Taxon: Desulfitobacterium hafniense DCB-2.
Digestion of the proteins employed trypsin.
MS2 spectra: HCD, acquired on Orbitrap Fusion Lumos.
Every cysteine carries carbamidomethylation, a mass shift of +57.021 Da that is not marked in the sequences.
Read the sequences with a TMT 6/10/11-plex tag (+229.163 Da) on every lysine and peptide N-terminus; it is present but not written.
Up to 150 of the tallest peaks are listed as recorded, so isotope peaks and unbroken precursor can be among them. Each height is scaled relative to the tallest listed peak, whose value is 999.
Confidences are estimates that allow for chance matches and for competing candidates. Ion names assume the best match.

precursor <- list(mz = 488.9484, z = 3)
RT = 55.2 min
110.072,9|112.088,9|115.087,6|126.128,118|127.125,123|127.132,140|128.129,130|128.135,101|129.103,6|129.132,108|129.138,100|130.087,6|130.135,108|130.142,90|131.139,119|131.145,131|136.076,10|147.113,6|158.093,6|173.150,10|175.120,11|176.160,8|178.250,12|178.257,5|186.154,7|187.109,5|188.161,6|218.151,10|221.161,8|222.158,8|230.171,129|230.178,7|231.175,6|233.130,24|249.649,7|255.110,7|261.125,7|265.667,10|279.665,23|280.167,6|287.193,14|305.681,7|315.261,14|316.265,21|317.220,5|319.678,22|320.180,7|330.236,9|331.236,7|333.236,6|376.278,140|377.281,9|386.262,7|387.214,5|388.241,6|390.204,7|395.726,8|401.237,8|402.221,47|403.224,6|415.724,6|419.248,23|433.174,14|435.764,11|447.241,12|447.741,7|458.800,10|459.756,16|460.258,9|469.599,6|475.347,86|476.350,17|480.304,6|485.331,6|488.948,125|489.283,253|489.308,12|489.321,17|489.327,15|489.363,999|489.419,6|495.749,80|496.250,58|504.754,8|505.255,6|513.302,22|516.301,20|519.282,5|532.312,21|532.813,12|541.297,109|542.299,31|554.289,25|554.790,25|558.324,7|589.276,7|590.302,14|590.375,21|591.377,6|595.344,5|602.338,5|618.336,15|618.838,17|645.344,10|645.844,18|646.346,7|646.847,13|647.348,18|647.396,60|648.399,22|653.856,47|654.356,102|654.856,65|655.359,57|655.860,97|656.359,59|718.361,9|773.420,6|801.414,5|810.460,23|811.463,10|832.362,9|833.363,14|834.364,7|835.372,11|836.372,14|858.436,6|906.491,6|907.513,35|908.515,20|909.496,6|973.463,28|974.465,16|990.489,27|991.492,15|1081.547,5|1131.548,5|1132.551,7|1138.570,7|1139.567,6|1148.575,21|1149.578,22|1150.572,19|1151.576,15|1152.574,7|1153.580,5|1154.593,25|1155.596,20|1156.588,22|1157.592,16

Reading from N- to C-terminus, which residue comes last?
K, that is, lysine.

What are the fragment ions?
- reporter, 127.132
- y1, 376.278
- reporter, 131.145
- reporter, 128.129
- intact tag, 230.171
- parent^3+, 488.948
- reporter, 127.125
- reporter, 131.139
- reporter, 126.128
- b3-NH3, 541.297
- reporter, 129.132
- reporter, 130.135
- reporter, 128.135
- reporter, 129.138
- reporter, 130.142
- y2, 475.347
- b7^2+, 495.749
- y4, 647.396
- b7^2+ iso1, 496.250
- b2, 402.221
- y6, 907.513
- b3-NH3 iso1, 542.299
- b7-NH3, 973.463
- b7, 990.489
- y5, 810.460
- b3^2+, 279.665
- b4-NH3^2+, 319.678
- y4 iso1, 648.399
- y3, 590.375
- y7^2+, 532.312
- y6 iso1, 908.515
- y2 iso1, 476.350
- b7-NH3 iso1, 974.465
- b7 iso1, 991.492
- internal PYGD, 433.174
- b1, 287.193
- y7^2+ iso1, 532.813
- y5 iso1, 811.463
- immonium Y, 136.076
- y1 iso1, 377.281
- immonium R-NH3, 112.088
- b3, 558.324
- b4-NH3^2+ iso1, 320.180
- b6-NH3, 858.436
- y3 iso1, 591.377
- b2 iso1, 403.224
- intact tag iso1, 231.175
- b3^2+ iso1, 280.167
- b5-NH3, 801.414

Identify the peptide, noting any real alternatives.
GDRPYGDVK
Match confidence: 99%
Competing matches: none in contention

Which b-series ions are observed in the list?
b1, b2, b3 and b7.

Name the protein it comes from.
Lipid II flippase Amj (amj, B8G196), residues 222 to 230.

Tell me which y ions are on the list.
y1, y2, y3, y4, y5, y6 and y7.